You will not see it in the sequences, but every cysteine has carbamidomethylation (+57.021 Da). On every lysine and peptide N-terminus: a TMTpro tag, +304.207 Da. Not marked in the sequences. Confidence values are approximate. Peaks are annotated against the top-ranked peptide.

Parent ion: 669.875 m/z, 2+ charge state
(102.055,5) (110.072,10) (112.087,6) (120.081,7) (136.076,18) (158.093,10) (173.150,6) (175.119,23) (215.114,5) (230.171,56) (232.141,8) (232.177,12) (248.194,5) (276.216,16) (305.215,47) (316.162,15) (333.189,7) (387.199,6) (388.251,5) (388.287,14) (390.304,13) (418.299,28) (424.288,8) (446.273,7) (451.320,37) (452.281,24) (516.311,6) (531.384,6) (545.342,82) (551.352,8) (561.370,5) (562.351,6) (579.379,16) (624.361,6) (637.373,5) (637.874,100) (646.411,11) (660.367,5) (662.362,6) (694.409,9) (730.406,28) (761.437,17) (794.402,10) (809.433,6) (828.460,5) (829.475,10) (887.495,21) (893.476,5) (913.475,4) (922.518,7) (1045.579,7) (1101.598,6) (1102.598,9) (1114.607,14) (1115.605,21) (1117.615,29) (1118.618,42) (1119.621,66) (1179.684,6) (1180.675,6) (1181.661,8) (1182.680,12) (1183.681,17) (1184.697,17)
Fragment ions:
175.119 y1
232.141 y2
333.189 y3
446.273 y4
545.342 y5
660.367 y6
887.495 y9
794.402 b5
893.476 b6
158.093 y1-NH3
215.114 y2-NH3
316.162 y3-NH3
516.311 b3-CH4SO
730.406 b5-CH4SO
829.475 b6-CH4SO
637.874 prec-CH4SO^2+
112.087 imm(R-NH3)
305.215 intact tag
ID: M[+15.9949]GAVDVLTGR
Conf.: 0.99
Calculated mass: 1337.7298 Da
Bonds covered: 7 of 9
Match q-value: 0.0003
Protein: Peroxidase 57 (PER57, Q43729)
Location: 292-301
Neutral mass: 1337.735 Da
Stretches of unproven order: G2-V4

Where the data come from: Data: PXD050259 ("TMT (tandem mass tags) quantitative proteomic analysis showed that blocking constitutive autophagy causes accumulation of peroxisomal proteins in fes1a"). Material from Arabidopsis thaliana was analysed. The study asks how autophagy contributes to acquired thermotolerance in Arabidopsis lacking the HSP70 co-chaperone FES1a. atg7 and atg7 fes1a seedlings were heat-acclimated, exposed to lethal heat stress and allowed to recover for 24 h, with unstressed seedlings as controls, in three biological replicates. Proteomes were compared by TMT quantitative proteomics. Conditions of this sample: material: seedlings; medium: MS solid medium. Digested with trypsin. Spectra were recorded on Q Exactive HF using HCD fragmentation.